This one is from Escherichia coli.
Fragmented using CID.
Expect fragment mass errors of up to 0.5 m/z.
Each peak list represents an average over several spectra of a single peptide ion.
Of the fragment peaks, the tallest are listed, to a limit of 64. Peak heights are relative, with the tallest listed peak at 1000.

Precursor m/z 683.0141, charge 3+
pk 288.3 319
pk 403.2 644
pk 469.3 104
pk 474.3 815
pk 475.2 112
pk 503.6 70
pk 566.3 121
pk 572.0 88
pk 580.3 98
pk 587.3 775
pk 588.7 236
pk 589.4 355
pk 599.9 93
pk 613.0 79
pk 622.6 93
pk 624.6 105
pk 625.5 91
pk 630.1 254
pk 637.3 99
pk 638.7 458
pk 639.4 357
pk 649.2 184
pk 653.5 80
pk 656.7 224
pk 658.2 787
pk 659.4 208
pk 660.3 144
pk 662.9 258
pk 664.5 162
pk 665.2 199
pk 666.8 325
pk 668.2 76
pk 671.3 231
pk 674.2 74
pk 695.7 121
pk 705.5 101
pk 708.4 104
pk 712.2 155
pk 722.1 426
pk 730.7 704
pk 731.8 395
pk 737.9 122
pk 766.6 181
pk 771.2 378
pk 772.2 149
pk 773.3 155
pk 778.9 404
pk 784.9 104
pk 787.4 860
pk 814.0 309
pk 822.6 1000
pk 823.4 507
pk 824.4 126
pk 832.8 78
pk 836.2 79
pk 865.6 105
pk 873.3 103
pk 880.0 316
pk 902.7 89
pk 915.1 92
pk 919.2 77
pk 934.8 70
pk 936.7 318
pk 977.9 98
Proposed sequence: M[+15.9949]SLHQNSFSEVLALADIR
Confidence: 99%
Competing matches: nothing close
Elemental formula: C88H143N25O29S | Theoretical neutral mass: 2046.0204 Da | Intensity explained: 41% | Bond coverage: 8 of 17 | Taxon: Escherichia coli | Residues the ladder does not order: M1-Q5, N6-E10, I17-R18
Matched peaks:
y2 288.3
y3 403.2
y4 474.3
y4 isotope 475.2
b10-H2O++ 580.3
y5 587.3
b10++ 589.4
b5 613.0
b11++ 638.7
y6 658.2
b12++ 695.7
b13++ 730.7
y7 771.2
y7 isotope 772.2
b14++ 787.4